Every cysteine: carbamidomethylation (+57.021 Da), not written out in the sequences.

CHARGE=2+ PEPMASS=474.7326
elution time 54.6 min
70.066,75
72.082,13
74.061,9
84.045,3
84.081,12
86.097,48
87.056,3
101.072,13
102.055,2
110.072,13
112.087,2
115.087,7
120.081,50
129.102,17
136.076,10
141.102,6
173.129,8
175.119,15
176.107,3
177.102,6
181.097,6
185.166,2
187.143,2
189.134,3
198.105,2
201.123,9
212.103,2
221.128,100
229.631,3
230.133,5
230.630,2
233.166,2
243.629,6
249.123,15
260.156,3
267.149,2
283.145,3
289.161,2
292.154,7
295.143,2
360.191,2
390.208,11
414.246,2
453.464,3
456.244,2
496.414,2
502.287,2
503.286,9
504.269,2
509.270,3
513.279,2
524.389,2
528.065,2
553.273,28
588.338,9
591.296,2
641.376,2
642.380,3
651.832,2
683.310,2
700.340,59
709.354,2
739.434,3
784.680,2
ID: TFFYTNR, 99%
Modified residues: none
Molecular formula: C45H61N11O12
Calculated monoisotopic mass: 947.4501 Da
Intensity explained: 48%
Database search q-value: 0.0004
Species: Homo sapiens
Observed mass: 947.451 Da
Residues whose order the peaks leave open: T1-F2
Ion assignments:
70.066,75 <none>
72.082,13 <none>
74.061,9 <a1>
84.045,3 <none>
84.081,12 <none>
86.097,48 <none>
87.056,3 <immonium N>
101.072,13 <none>
102.055,2 <none>
110.072,13 <none>
112.087,2 <immonium R-NH3>
115.087,7 <none>
120.081,50 <immonium F>
129.102,17 <none>
136.076,10 <immonium Y>
141.102,6 <none>
173.129,8 <none>
175.119,15 <y1>
176.107,3 <none>
177.102,6 <none>
181.097,6 <none>
185.166,2 <none>
187.143,2 <none>
189.134,3 <none>
198.105,2 <none>
201.123,9 <none>
212.103,2 <none>
221.128,100 <a2>
229.631,3 <none>
230.133,5 <none>
230.630,2 <none>
233.166,2 <none>
243.629,6 <none>
249.123,15 <b2>
260.156,3 <none>
267.149,2 <internal FF-CO>
283.145,3 <none>
289.161,2 <y2>
292.154,7 <none>
295.143,2 <internal FF>
360.191,2 <none>
390.208,11 <y3>
414.246,2 <none>
453.464,3 <none>
456.244,2 <none>
496.414,2 <none>
502.287,2 <none>
503.286,9 <none>
504.269,2 <none>
509.270,3 <none>
513.279,2 <none>
524.389,2 <none>
528.065,2 <none>
553.273,28 <y4>
588.338,9 <none>
591.296,2 <none>
641.376,2 <none>
642.380,3 <none>
651.832,2 <none>
683.310,2 <y5-NH3>
700.340,59 <y5>
709.354,2 <none>
739.434,3 <none>
784.680,2 <none>

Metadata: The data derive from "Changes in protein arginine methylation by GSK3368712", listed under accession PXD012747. Source organism: Homo sapiens. The protease used was trypsin. Which fragmentation method? HCD.